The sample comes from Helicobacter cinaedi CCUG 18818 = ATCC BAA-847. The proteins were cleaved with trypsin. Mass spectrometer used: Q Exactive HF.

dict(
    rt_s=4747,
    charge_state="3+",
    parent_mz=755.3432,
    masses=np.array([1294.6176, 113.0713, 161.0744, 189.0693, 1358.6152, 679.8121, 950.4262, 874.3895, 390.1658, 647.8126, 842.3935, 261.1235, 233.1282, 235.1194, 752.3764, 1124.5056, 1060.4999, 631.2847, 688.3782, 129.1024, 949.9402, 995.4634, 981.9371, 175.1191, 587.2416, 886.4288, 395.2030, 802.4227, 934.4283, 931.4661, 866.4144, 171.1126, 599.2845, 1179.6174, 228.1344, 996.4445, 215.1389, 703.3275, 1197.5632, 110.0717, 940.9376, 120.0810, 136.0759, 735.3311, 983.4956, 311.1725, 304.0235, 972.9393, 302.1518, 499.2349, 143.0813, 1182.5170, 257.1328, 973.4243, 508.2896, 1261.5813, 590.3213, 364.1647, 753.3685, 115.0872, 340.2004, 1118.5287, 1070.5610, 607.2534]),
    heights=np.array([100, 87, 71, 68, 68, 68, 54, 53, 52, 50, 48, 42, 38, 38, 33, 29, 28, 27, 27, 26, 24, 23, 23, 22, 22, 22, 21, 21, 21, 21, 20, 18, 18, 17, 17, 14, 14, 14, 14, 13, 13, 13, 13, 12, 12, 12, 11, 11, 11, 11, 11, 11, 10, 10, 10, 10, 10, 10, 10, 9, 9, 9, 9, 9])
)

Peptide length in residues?
Length: 20 residues.

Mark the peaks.
175.1191 [y(1)]; 395.2030 [y(3)]; 508.2896 [y(4)]; 752.3764 [y(6)]; 866.4144 [y(7)]; 995.4634 [y(8)]; 1124.5056 [y(9)]; 631.2847 [y(10)^2]; 1358.6152 [y(11)]; 679.8121 [y(11)^2]; 874.3895 [y(14)^2]; 981.9371 [y(17)^2]; 189.0693 [b(2)]; 302.1518 [b(3)]; 688.3782 [y(6)-CH4SO]; 802.4227 [y(7)-CH4SO]; 931.4661 [y(8)-CH4SO]; 1060.4999 [y(9)-CH4SO]; 1197.5632 [y(10)-CH4SO]; 599.2845 [y(10)-CH4SO^2]; 1294.6176 [y(11)-CH4SO]; 647.8126 [y(11)-CH4SO^2]; 735.3311 [y(12)-H2O^2]; 842.3935 [y(14)-CH4SO^2]; 949.9402 [y(17)-CH4SO^2]; 972.9393 [y(17)-H2O^2]; 973.4243 [y(17)-NH3^2]; 499.2349 [b(6)-H2O]; 161.0744 [a(2)]; 228.1344 [int(LGG)]; 364.1647 [int(EPH)]; 390.1658 [int(PYE)]; 110.0717 [imm. H]; 136.0759 [imm. Y]

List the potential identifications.
1. GMLGGTPYEPHEENPM(+15.99)LGYR: 99%